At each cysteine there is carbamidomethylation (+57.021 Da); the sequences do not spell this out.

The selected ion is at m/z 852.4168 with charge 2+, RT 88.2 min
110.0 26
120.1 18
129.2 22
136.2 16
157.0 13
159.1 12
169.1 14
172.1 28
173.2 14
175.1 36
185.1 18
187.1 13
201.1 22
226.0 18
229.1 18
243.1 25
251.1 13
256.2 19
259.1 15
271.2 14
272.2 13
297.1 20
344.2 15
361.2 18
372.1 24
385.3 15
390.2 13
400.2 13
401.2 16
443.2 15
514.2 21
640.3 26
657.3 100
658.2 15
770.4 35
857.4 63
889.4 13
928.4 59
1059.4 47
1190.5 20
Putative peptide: AAIEEMMASLPAQWR (confidence 99%)
Elemental formula: C74H118N20O22S2; Calculated mass: 1702.8171 Da; Matched intensity: 55%; Bonds covered: 10 of 14; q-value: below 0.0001; Order not fixed by the main ion series: A1-I3, P11-Q13
Peak annotations: 657.3 y_5, 857.4 y_7, 928.4 y_8, 1059.4 y_9, 175.1 y_1, 770.4 y_6, 640.3 y_5-NH3, 514.2 b_5, 1190.5 y_10, 256.2 b_3, 361.2 y_2, 385.3 b_4, 658.2 y_5+i, 344.2 y_2-NH3, 157.0 y_1-H2O, 159.1 imm. W

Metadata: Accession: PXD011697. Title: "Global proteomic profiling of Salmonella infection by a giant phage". Biological source: Salmonella phage SPN3US. Sample details: material: cells; medium: M9CA medium with glucose. Proteins were cut into peptides with trypsin. Measured on Orbitrap Fusion Lumos. Fragment masses are of low resolution, good to about 0.5 m/z.